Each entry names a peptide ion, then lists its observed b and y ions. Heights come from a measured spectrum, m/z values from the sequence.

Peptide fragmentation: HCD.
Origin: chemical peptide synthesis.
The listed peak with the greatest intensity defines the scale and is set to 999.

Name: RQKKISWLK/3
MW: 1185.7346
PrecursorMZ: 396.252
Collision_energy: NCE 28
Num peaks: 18
147.113 999 y1
260.197 349 y2
271.182 767 b4^2
285.167 139 b2
323.700 81 y5^2
327.724 569 b5^2
371.240 139 b6^2
387.747 70 y6^2
413.262 593 b3
446.276 174 y3
464.280 639 b7^2
520.822 581 b8^2
533.308 790 y4
541.357 302 b4
646.392 639 y5
654.441 163 b5
774.487 116 y6
927.552 58 b7

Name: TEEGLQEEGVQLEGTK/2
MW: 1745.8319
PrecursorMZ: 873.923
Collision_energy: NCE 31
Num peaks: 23
147.113 100 y1
231.098 809 b2
248.160 60 y2
305.182 420 y3
360.140 230 b3
417.162 370 b4
434.225 390 y4
530.246 170 b5
547.309 380 y5
609.304 30 y11^2
675.367 500 y6
758.878 30 y14^2
774.436 160 y7
787.347 60 b7
831.457 869 y8
916.389 40 b8
960.500 679 y9
973.411 20 b9
1089.542 999 y10
1217.601 669 y11
1330.685 120 y12
1387.706 300 y13
1516.749 110 y14

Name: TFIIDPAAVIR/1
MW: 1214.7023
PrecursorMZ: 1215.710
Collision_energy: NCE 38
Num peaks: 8
175.119 180 y1
249.123 170 b2
288.203 30 y2
362.207 60 b3
387.271 20 y3
458.309 20 y4
529.346 10 y5
626.398 999 y6

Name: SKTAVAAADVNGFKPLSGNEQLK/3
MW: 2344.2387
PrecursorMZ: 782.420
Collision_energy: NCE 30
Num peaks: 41
147.113 100 y1
216.134 909 b2
259.153 20 y4^2
260.197 90 y2
317.182 200 b3
388.219 160 b4
487.287 250 b5
493.269 80 y9^2
543.283 20 b12^2
557.317 60 y10^2
558.325 120 b6
629.362 90 b7
630.851 20 y11^2
659.362 30 y12^2
680.865 20 b14^2
688.362 80 y6
700.399 50 b8
716.383 90 y13^2
765.917 160 y14^2
775.394 150 y7
815.426 70 b9
823.431 90 y15^2
829.449 20 b17^2
858.949 200 y16^2
888.479 50 y8
894.468 400 y17^2
914.494 40 b10
929.987 999 y18^2
979.521 450 y19^2
985.531 999 y9
1015.039 460 y20^2
1065.563 689 y21^2
1085.559 50 b12
1113.626 160 y10
1232.627 100 b13
1260.695 30 y11
1317.716 80 y12
1360.722 20 b14
1431.759 120 y13
1530.828 30 y14
1645.854 20 y15

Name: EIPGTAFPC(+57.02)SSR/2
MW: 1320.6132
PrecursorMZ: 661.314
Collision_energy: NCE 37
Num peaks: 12
175.119 120 y1
243.134 30 b2
262.151 20 y2
377.171 40 y6^2
509.214 60 y4
540.251 60 y10^2
606.266 999 y5
753.335 420 y6
824.372 300 y7
925.420 210 y8
982.441 450 y9
1079.494 400 y10

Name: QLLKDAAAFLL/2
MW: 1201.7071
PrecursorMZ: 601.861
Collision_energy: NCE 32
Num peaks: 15
132.102 230 y1
242.150 160 b2
245.186 869 y2
355.234 110 b3
370.719 20 b7^2
406.237 140 b8^2
479.771 80 b9^2
598.356 50 b5
669.393 50 b6
740.430 150 b7
811.467 959 b8
848.488 40 y8
958.536 999 b9
961.572 90 y9
1071.620 60 b10

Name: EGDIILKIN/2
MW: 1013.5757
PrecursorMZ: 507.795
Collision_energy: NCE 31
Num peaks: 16
133.061 310 y1
187.071 60 b2
246.145 220 y2
300.708 20 y5^2
302.098 440 b3
374.240 629 y3
415.182 160 b4
487.324 999 y4
528.266 80 b5
600.408 809 y5
641.350 30 b6
713.492 90 y6
769.445 20 b7
828.519 50 y7
882.529 40 b8
885.540 30 y8

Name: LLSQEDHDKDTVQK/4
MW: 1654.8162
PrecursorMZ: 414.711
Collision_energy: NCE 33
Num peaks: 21
147.113 749 y1
227.175 302 b2
275.171 552 y2
324.170 31 y8^3
359.708 42 y6^2
362.512 21 y9^3
374.240 198 y3
417.222 104 y7^2
475.287 479 y4
477.223 156 y12^3
485.751 614 y8^2
543.265 291 y9^2
590.314 281 y5
607.786 708 y10^2
671.815 156 y11^2
715.331 999 y12^2
718.409 323 y6
833.436 281 y7
970.495 114 y8
1085.522 83 y9
1214.565 62 y10

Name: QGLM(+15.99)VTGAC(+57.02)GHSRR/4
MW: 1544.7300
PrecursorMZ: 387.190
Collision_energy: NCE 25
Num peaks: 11
175.119 70 y1
299.171 60 b3
306.670 40 y5^2
334.495 20 y9^3
386.685 130 y6^2
422.204 90 y7^2
446.207 150 b4
450.714 999 y8^2
501.238 460 y9^2
545.275 70 b5
550.773 90 y10^2

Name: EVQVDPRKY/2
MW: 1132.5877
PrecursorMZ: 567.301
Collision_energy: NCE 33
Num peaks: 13
182.081 10 y1
229.118 40 b2
282.169 60 y4^2
310.176 10 y2
357.177 60 b3
389.216 10 y6^2
453.246 80 y7^2
476.764 10 b8^2
502.780 30 y8^2
563.330 999 y4
678.357 80 y5
777.425 90 y6
905.484 140 y7

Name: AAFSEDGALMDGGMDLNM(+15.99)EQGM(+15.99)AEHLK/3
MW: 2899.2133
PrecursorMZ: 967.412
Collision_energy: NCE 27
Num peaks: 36
143.081 290 b2
147.113 100 y1
260.197 200 y2
290.150 509 b3
377.182 290 b4
397.256 300 y3
506.225 120 b5
526.298 220 y4
597.336 310 y5
621.251 220 b6
678.273 110 b7
716.832 70 y12^2
744.371 60 y6
749.310 250 b8
774.345 50 y13^2
801.392 290 y7
862.394 150 b9
868.376 80 y15^2
896.887 400 y16^2
929.451 190 y8
954.400 480 y17^2
993.435 60 b10
1019.920 999 y18^2
1058.494 160 y9
1076.463 999 y19^2
1111.981 330 y20^2
1140.492 719 y21^2
1198.005 559 y22^2
1205.529 140 y10
1222.505 150 b13
1262.527 240 y23^2
1306.043 589 y24^2
1319.572 160 y11
1379.577 110 y25^2
1432.656 120 y12
1792.766 80 y16

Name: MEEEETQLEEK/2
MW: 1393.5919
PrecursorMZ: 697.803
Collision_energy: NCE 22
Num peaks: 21
147.113 120 y1
261.090 909 b2
276.155 230 y2
390.133 300 b3
405.198 180 y3
503.240 40 y8^2
518.282 220 y4
519.176 180 b4
567.762 120 y9^2
632.283 70 y10^2
646.341 150 y5
648.218 130 b5
747.388 390 y6
749.266 80 b6
876.431 340 y7
990.408 110 b8
1005.474 450 y8
1119.451 100 b9
1134.516 999 y9
1248.494 70 b10
1263.559 200 y10

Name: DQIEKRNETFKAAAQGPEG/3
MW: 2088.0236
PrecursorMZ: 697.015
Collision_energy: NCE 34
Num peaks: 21
205.082 60 y2
244.093 999 b2
302.135 809 y3
357.177 140 b3
359.156 370 y4
486.219 70 b4
487.215 40 y5
631.312 90 b10^2
695.360 160 b11^2
730.878 270 b12^2
766.397 260 b13^2
770.416 80 b6
801.915 220 b14^2
802.413 150 y15^2
828.421 110 y9
865.945 230 b15^2
866.934 80 y16^2
894.455 440 b16^2
923.476 60 y17^2
1013.501 50 b8
1261.617 130 b10

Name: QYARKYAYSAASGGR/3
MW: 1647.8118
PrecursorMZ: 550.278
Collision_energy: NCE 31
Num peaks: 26
175.119 74 y1
232.140 12 y2
289.162 123 y3
292.129 37 b2
303.154 12 y7^2
376.194 469 y4
384.685 37 y8^2
405.716 37 b6^2
441.235 62 b7^2
447.231 703 y5
518.268 654 y6
519.267 160 b4
522.767 37 b8^2
566.283 37 b9^2
601.801 37 b10^2
605.300 999 y7
643.834 25 y12^2
647.362 49 b5
679.352 345 y13^2
737.857 12 b14^2
760.884 197 y14^2
768.363 284 y8
810.426 37 b6
839.401 123 y9
881.463 86 b7
1044.526 37 b8